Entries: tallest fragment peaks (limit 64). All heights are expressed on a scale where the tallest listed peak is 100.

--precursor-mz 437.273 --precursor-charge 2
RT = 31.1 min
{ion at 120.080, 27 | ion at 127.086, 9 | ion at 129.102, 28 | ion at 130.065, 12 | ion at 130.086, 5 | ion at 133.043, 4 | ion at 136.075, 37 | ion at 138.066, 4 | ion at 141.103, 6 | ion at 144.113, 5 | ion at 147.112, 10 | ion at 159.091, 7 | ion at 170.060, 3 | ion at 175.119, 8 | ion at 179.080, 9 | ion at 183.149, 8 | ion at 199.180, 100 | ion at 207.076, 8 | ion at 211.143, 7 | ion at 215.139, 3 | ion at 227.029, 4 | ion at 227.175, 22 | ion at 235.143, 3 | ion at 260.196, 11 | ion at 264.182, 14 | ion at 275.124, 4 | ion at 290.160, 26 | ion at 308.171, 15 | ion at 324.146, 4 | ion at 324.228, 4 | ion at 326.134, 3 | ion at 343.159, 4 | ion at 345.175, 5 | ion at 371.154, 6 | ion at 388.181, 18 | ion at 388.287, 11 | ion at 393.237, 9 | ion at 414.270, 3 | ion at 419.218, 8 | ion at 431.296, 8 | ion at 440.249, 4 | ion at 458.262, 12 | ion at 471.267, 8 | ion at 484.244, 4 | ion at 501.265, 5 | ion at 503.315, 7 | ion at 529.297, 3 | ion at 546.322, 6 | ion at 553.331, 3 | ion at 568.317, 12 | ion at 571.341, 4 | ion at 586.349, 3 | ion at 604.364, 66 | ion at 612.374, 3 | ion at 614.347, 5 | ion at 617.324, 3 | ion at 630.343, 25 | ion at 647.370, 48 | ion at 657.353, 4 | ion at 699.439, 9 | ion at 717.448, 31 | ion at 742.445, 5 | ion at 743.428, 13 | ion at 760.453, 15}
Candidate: ILTDK[Carbamyl]LK
ID confidence: strong
Also possible: none found
Mods: carbamylation on K5; Elemental formula: C39H72N10O12; Theoretical neutral mass: 872.5331 Da; Intensity explained: 42%; Bond coverage: 6 of 6; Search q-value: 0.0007; Protein: Tropomyosin alpha-3 chain (TPM3, P06753); Measured neutral mass: 872.531 Da
Fragment matches: 129.102 is y1-H2O, 130.086 is y1-NH3, 147.112 is y1, 199.180 is a2, 227.175 is b2, 260.196 is y2, 388.181 is internal TDK[Carbamyl], 414.270 is y3-NH3, 431.296 is y3, 501.265 is internal LTDK[Carbamyl], 529.297 is y4-NH3, 546.322 is y4, 614.347 is b5, 630.343 is y5-NH3, 647.370 is y5, 742.445 is y6-H2O, 743.428 is y6-NH3, 760.453 is y6

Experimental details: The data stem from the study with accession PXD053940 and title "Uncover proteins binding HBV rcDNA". The sample derives from Homo sapiens. Experimental condition: strain: HepG2-NTCP-K7; material: cell extract; time: 5 min; extract: streptavidin bead pull-down, urea elution. Digestion protease: trypsin. Fragmentation by HCD; spectra measured on Orbitrap Exploris 480.